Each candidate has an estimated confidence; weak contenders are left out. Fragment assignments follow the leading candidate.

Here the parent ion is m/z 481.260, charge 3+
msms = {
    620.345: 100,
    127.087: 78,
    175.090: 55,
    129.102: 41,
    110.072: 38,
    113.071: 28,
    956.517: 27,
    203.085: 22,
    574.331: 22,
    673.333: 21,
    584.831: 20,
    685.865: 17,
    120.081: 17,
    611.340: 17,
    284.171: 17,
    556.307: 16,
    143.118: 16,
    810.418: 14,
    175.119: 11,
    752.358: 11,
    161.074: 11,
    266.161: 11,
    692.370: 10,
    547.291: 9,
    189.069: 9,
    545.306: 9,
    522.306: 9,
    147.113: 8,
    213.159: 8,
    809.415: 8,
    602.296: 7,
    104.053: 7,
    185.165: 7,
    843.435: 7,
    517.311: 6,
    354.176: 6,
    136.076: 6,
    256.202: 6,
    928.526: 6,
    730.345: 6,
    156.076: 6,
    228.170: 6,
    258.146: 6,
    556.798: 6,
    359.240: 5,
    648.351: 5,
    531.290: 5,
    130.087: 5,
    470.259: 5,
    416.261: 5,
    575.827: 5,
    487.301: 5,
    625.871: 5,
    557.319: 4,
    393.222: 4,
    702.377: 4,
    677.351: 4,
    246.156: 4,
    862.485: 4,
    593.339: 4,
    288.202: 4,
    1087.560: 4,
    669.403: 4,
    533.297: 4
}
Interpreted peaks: 147.113: y1, 284.171: y2, 584.831: y9 2+, 620.345: y10 2+, 685.865: y11 2+, 203.085: b2, 129.102: y1-H2O, 130.087: y1-NH3, 266.161: y2-H2O, 575.827: y9-H2O 2+, 611.340: y10-H2O 2+, 677.351: y11-NH3 2+, 175.090: a2, 104.053: imm M, 110.072: imm H, 120.081: imm F
Possible peptides: {"AMAFREPELLHK": "high, 90%"}
Mods: none
Calculated monoisotopic mass: 1440.7548 Da
Backbone bonds with an ion: 5 of 11
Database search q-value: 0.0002
Residues the ladder does not order: F4-L10

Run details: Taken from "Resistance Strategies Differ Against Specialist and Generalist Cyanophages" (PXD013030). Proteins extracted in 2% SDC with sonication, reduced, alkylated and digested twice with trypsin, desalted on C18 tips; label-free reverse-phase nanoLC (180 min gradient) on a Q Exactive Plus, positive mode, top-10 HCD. Sample details: organism: Synechococcus; treatment: uninfected. Digestion: trypsin. The fragments were produced by HCD.